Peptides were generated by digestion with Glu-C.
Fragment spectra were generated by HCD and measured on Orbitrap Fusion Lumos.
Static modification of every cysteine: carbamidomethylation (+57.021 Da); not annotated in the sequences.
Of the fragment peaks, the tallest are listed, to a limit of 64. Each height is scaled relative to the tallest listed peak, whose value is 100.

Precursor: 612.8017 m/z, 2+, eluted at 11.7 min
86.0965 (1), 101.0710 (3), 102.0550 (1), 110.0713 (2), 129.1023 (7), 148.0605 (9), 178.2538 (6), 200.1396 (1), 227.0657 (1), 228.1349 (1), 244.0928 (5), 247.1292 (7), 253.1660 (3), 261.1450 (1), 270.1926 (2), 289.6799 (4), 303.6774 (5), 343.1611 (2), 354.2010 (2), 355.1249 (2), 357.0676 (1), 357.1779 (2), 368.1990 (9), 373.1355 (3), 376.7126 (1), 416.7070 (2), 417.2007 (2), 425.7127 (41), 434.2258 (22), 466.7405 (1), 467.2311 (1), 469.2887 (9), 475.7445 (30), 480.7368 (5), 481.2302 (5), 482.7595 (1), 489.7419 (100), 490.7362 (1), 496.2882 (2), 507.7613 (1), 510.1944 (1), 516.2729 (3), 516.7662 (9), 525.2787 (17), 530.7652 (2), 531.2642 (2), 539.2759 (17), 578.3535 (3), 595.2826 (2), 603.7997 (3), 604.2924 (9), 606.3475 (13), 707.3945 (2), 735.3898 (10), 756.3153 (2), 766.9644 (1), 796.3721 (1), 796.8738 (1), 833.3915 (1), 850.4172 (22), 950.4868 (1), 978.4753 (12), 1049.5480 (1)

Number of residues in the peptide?
Its length is 10 residues.

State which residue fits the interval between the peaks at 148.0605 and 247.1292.
Gap 99.0687: valine (V), residue mass 99.0684.

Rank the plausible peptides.
LRAQHEDQVE
Estimated confidence: 99%

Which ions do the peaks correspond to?
86.0965: imm(L/I)
101.0710: imm(Q)
102.0550: imm(E)
110.0713: imm(H)
148.0605: y1
200.1396: internal-QV-CO
228.1349: internal-QV
244.0928: internal-DQ
247.1292: y2
253.1660: b2-NH3
270.1926: b2
303.6774: b5^2
343.1611: internal-DQV
355.1249: internal-EDQ-H2O
357.1779: y3-H2O
368.1990: b6^2
373.1355: internal-EDQ
416.7070: b7-H2O^2
417.2007: b7-NH3^2
425.7127: b7^2
469.2887: b4
480.7368: b8-H2O^2
481.2302: b8-NH3^2
489.7419: b8^2
510.1944: internal-QHED
530.7652: b9-NH3^2
531.2642: b9-NH3^2 13C
539.2759: b9^2
578.3535: a5
603.7997: precursor-H2O^2
604.2924: precursor-NH3^2
606.3475: b5
707.3945: a6
735.3898: b6
756.3153: y6
833.3915: b7-NH3
850.4172: b7
950.4868: a8
978.4753: b8

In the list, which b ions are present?
b2, b4, b5, b6, b7, b8 and b9.

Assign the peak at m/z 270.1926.
The ion observed at m/z 270.1926 is b2. It represents the first 2 residues (LR), charge 1+.

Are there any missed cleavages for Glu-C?
1; cleavage was missed after E6.